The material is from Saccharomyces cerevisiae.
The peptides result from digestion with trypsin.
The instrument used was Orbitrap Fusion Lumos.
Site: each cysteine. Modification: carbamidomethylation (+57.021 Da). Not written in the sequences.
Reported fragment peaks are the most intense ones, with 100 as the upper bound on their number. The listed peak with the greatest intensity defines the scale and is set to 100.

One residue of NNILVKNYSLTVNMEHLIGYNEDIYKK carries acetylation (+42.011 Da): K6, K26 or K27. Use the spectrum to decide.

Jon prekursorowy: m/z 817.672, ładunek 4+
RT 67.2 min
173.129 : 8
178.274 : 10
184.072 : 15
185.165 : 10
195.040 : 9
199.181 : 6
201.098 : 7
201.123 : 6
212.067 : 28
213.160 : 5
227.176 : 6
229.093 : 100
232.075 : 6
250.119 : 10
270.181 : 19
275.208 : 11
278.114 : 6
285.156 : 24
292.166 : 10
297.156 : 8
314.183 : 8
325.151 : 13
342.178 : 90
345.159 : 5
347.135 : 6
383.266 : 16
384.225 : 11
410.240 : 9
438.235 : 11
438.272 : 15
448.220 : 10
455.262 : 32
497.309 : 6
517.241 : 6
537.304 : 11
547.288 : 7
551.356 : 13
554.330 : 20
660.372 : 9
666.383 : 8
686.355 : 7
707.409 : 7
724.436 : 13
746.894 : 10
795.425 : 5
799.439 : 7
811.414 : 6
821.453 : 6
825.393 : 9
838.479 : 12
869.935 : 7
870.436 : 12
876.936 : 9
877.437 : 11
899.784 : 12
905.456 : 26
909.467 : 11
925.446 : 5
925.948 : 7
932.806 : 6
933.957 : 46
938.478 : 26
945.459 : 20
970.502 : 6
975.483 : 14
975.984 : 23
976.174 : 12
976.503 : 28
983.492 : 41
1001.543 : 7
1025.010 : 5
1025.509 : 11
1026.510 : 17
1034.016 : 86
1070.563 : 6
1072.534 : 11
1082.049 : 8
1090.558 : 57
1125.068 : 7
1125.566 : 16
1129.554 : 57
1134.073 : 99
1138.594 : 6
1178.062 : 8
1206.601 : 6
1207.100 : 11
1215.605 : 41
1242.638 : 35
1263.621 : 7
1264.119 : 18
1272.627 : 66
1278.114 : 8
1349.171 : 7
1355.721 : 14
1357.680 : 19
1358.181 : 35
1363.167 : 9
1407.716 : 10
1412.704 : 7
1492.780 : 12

The modification lies on K6, hence NNILVK(+42.01)NYSLTVNMEHLIGYNEDIYKK. The assignment to K6 agrees with y17++ at 1034.016, y19++ at 1134.073 and y21++ at 1272.627, while the assignment to K26 does not. Looking at y17++ at 1034.016, y19++ at 1134.073 and y21++ at 1272.627, the match is with K6, not with K27.

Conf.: highly likely, 90%
Annotation:
int. SL-CO	173.129
int. LV-CO	185.165
int. IL-CO	199.181
a2	201.098
int. SL	201.123
b2-NH3	212.067
int. LV	213.160
int. IL	227.176
b2	229.093
int. NY-CO	250.119
int. VK(+42.01)	270.181
y2	275.208
int. NY	278.114
int. K(+42.01)N	285.156
int. YK	292.166
a3	314.183
b3-NH3	325.151
b3	342.178
int. VNM	345.159
int. LVK(+42.01)	383.266
int. VK(+42.01)N	384.225
b4-NH3	438.235
y3	438.272
int. K(+42.01)NY	448.220
b4	455.262
int. LVK(+42.01)N	497.309
b5-NH3	537.304
int. VK(+42.01)NY	547.288
y4	551.356
b5	554.330
y5	666.383
b6-NH3	707.409
b6	724.436
y12++	746.894
y6	795.425
y13++	811.414
b7-NH3	821.453
b7	838.479
y14++	876.936
y14++ 13C	877.437
y22+++	905.456
y7	909.467
y15-NH3++	925.446
y15-NH3++ 13C	925.948
y15++	933.957
y23+++	938.478
y24+++	976.174
y24+++ 13C	976.503
y16++	983.492
b8	1001.543
y17-H2O++	1025.010
y17-NH3++	1025.509
y17++	1034.016
b9-H2O	1070.563
y8	1072.534
y18-NH3++	1082.049
y18++	1090.558
y19-H2O++	1125.068
y19-NH3++	1125.566
y9	1129.554
y19++	1134.073
y20-H2O++	1206.601
y20-NH3++	1207.100
y20++	1215.605
y10	1242.638
y21-H2O++	1263.621
y21-NH3++	1264.119
y21++	1272.627
y22-NH3++	1349.171
y11	1355.721
y22++	1357.680
y22++ 13C	1358.181
y12	1492.780